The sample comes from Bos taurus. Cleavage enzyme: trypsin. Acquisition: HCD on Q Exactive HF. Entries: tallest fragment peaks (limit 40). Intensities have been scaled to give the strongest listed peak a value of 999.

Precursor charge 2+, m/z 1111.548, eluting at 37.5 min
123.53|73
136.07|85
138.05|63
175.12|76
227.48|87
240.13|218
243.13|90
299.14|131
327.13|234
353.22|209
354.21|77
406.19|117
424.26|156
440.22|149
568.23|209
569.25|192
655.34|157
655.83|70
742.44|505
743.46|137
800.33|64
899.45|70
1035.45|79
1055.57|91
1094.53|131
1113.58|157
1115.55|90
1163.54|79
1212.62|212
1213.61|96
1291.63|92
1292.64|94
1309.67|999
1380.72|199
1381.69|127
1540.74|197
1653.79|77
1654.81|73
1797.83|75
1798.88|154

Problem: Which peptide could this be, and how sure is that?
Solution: YYLELC(cam)APPGNSDPEQLKK
Reliability: 99%

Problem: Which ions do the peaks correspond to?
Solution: y6 (742.44), y10 (1115.55), y11 (1212.62), y12 (1309.67), y12++ (655.34), y13 (1380.72), y14 (1540.74), b2 (327.13), b3 (440.22), b4 (569.25), y12-NH3 (1292.64), a2 (299.14), internal LE (243.13), internal YLE (406.19), internal PPGNSD (568.23), imm Y (136.07)

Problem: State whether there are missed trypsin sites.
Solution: The peptide has 1, after K18.

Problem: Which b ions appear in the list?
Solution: b2, b3 and b4.